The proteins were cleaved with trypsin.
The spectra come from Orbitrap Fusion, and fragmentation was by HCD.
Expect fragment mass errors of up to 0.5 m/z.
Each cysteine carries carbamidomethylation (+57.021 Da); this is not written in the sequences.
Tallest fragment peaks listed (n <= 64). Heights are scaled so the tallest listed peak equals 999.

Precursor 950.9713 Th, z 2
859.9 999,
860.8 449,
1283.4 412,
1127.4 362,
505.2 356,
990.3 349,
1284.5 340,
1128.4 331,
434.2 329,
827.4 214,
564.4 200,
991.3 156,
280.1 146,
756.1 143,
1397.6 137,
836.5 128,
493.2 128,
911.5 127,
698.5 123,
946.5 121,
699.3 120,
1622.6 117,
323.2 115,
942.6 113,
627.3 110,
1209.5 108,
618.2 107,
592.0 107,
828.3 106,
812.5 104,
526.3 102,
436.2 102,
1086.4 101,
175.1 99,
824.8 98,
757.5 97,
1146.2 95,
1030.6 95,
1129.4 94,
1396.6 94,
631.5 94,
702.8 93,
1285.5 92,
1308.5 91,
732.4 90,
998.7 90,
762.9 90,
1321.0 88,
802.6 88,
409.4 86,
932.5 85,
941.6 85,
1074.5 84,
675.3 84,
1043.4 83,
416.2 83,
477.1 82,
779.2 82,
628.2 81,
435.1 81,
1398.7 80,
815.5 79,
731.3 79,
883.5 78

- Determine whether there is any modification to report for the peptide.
  Yes, it bears cyclisation to pyroglutamate on the N-terminus.

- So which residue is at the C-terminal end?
  Arginine (R).

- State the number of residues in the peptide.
  Length: 18 residues.

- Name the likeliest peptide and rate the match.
  (pyro)-QAPPGAIGVHYAETGFFR 99%

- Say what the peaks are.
  859.9 → y16^2
1283.4 → y11
1127.4 → y9
505.2 → b6
990.3 → y8
1284.5 → y11 M+1
434.2 → b5
827.4 → y7
564.4 → y9^2 or b12-H2O^2
991.3 → y8 M+1
280.1 → b3
911.5 → b10
627.3 → y5
1209.5 → y10-NH3
618.2 → b7
828.3 → y7 M+1
526.3 → y4
175.1 → y1
1396.6 → y12
762.9 → y14^2
1074.5 → b11
675.3 → b8
416.2 → b5-H2O
435.1 → b5 M+1
883.5 → a10

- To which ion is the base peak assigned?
  At m/z 859.9 the ion is y16^2, which denotes the last 16 residues (PPGAIGVHYAETGFFR), charge 2+.